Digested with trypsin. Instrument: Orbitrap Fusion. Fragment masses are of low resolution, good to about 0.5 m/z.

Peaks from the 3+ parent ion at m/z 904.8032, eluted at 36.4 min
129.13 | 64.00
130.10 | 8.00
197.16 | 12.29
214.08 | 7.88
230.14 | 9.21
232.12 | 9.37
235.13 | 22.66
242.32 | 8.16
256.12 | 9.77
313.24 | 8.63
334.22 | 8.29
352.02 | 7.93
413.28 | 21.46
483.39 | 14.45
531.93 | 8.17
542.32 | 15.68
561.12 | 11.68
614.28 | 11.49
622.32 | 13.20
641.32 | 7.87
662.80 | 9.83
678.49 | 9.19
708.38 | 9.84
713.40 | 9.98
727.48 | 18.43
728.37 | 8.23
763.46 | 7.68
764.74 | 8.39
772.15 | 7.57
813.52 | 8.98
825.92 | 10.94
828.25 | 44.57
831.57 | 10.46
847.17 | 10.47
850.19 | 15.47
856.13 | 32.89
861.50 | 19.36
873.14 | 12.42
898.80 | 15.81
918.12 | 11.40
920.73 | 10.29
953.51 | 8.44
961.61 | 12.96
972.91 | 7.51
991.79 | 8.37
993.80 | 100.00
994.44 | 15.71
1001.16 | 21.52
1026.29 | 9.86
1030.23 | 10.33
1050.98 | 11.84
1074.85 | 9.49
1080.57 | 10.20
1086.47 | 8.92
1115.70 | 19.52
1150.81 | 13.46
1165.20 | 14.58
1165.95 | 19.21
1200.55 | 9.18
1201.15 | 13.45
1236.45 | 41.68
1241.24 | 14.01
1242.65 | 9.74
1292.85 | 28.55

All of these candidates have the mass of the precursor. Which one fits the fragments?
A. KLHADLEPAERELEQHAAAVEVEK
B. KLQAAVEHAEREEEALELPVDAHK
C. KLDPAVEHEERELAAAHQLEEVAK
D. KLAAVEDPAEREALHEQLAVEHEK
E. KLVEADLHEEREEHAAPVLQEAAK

Answer D: KLAAVEDPAEREALHEQLAVEHEK. The number of matched b and y ions is 7 for A, 5 for B, 5 for C, 19 for D and 5 for E.

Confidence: 99%
Ions assigned: y1-18 129.13, a2 214.08, b2 or b5^2 242.32, b3 313.24, y3 413.28, b5 483.39, y4 542.32, y5 641.32, b7 727.48, b7 M+1 728.37, b23^3 856.13, y8 953.51, y17^2 993.80, b18^2 1001.16, y18^2 1050.98, b20^2 1086.47, y19^2 1115.70, b21^2 1150.81, y20^2 1165.20, y21^2 1200.55, y22^2 1236.45, y23^2 1292.85